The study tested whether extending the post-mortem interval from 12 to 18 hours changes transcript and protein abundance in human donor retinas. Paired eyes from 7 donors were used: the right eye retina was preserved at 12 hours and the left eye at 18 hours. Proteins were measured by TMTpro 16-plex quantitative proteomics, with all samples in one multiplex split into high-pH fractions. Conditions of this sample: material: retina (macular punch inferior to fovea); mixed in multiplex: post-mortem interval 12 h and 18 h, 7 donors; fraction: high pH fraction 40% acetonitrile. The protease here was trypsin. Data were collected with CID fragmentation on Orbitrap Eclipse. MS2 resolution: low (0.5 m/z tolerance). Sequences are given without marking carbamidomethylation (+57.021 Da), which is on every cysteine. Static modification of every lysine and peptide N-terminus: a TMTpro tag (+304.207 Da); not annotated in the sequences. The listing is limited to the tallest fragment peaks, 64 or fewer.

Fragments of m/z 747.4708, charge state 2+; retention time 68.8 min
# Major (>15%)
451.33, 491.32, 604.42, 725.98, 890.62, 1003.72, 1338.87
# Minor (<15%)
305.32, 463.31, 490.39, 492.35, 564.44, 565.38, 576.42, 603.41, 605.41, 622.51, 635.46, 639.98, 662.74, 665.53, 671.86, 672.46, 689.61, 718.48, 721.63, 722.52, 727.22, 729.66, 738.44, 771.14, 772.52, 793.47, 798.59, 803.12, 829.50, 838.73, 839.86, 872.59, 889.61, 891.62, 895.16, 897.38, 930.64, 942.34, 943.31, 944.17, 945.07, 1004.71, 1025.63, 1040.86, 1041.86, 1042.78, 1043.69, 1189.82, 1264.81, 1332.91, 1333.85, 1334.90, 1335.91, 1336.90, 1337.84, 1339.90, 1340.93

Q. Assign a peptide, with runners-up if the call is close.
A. WLPAGTLK, 99%

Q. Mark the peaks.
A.
m/z 890.62: y6
m/z 604.42: b2
m/z 491.32: b1
m/z 1003.72: y7
m/z 451.33: y1
m/z 891.62: y6 iso1
m/z 722.52: y4
m/z 564.44: y2
m/z 1043.69: b7
m/z 463.31: a1
m/z 605.41: b2 iso1
m/z 576.42: a2
m/z 772.52: b4
m/z 1004.71: y7 iso1
m/z 930.64: b6
m/z 793.47: y5
m/z 665.53: y3
m/z 829.50: b5
m/z 872.59: y6-H2O
m/z 492.35: b1 iso1
m/z 1025.63: b7-H2O
m/z 565.38: y2 iso1

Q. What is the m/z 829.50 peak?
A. m/z 829.50 represents b5, namely the first 5 residues (WLPAG), charge 1+.

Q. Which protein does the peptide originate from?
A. Long-chain-fatty-acid--CoA ligase 6 (ACSL6, Q9UKU0), residues 544 to 551.